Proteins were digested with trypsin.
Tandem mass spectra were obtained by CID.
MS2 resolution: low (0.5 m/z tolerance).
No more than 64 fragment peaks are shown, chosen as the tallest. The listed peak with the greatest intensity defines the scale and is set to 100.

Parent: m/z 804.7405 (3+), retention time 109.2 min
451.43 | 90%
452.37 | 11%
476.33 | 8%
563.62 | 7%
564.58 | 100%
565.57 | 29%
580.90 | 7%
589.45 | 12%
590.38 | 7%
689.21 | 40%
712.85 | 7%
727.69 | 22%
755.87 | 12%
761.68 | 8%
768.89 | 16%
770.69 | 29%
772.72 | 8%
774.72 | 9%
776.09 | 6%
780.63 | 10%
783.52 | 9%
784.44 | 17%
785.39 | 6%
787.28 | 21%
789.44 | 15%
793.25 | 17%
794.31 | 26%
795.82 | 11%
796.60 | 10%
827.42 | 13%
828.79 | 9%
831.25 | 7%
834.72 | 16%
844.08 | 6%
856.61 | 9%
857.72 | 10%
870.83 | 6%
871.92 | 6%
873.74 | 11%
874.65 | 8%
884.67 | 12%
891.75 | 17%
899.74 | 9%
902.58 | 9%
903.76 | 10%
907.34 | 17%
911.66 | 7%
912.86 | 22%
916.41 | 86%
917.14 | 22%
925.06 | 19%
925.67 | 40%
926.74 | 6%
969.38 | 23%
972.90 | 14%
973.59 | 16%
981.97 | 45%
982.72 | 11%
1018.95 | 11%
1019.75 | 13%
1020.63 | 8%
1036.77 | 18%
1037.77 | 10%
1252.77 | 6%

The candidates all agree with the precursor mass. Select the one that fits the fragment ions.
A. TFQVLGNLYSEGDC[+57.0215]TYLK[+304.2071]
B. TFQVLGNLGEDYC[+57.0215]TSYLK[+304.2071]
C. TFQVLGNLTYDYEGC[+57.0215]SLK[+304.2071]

Answer: A

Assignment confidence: 99%
Fragment matches: y(1) +K[+304.2071] = 451.43 | y(2) +L = 564.58 | y(3) +Y = 727.69 | y(4) +T = 828.79 | y(7)^2 +GDC[+57.0215] = 580.90 | y(9)^2 +SE = 689.21 | y(10)^2 +Y = 770.69 | y(13)^2 +GNL = 912.86 | y(14)^2 +L = 969.38 | y(15)^2 +V = 1018.95 | b(4) = 476.33 | b(5) +L = 589.45 | b(8) +GNL = 873.74 | b(9) +Y = 1036.77 | b(11) +SE = 1252.77 | b(13)^2 +GD = 712.85 | b(14)^2 +C[+57.0215] = 793.25 | b(16)^2 +TY = 925.06 | y(10)-H2O^2 = 761.68 | b(8)-NH3 = 856.61 | b(15)-H2O^2 = 834.72 | y(1)+i = 452.37 | y(2)+i = 565.57 | b(9)+i = 1037.77